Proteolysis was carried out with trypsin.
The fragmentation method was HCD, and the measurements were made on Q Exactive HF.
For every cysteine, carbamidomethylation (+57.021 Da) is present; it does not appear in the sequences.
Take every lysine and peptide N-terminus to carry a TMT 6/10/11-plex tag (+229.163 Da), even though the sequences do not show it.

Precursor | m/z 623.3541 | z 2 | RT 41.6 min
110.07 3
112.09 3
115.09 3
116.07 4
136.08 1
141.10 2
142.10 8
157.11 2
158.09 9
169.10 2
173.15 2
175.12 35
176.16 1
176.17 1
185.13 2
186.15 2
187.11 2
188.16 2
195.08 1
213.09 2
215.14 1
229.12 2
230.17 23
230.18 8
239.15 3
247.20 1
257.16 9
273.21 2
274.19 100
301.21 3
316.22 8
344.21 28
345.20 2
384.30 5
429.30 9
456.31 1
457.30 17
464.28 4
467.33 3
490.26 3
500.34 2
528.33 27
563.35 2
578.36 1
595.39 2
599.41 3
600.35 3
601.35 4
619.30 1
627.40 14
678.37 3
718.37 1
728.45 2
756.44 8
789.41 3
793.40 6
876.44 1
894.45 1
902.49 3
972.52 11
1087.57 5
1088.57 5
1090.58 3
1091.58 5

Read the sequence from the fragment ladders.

The 2+ precursor at m/z 623.3541 corresponds to a neutral mass of 1244.694 Da.

y ladder, starting at 19.018 for water plus a proton, read from the C-terminus:
y1 175.12: +156.10 = R
y2 274.19: +99.07 = V
y4 490.26: +216.07 = a gap that could be D + T, or E + S
y5 619.30: +129.04 = E
y6 718.37: +99.07 = V
y7 789.41: +71.04 = A
y8 902.49: +113.08 = L/I
How far from the last y ion to MH+? 343.21 = N with the terminal +229.16

b series from the N-terminal end, starting value H+ (1.007):
b1 344.21: +343.20 = N with the terminal +229.16
b2 457.30: +113.09 = L/I
b3 528.33: +71.03 = A
b4 627.40: +99.07 = V
b5 756.44: +129.04 = E
b7 972.52: +216.08 = a gap that could be D + T, or E + S
End of the b ladder to MH+ - H2O: 255.17 = a gap that could be R + V

Partial sequence: NLAVE(216.08 Da)VR. L stands for leucine or isoleucine, which have the same mass.

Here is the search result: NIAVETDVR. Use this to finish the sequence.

216.08 = TD (calculated 216.075)
Calculated mass 1244.693 Da; observed 1244.694 Da.

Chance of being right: 0.99
Peak annotations: 175.12 (y1) | 274.19 (y2) | 490.26 (y4) | 619.30 (y5) | 718.37 (y6) | 789.41 (y7) | 902.49 (y8) | 344.21 (b1) | 457.30 (b2) | 528.33 (b3) | 627.40 (b4) | 756.44 (b5) | 972.52 (b7) | 157.11 (y1-H2O) | 158.09 (y1-NH3) | 257.16 (y2-NH3) | 316.22 (a1) | 429.30 (a2) | 500.34 (a3) | 599.41 (a4) | 728.45 (a5) | 185.13 (int(IA)) | 229.12 (int(VE)) | 112.09 (imm. R-NH3) | 230.17 (cleaved tag)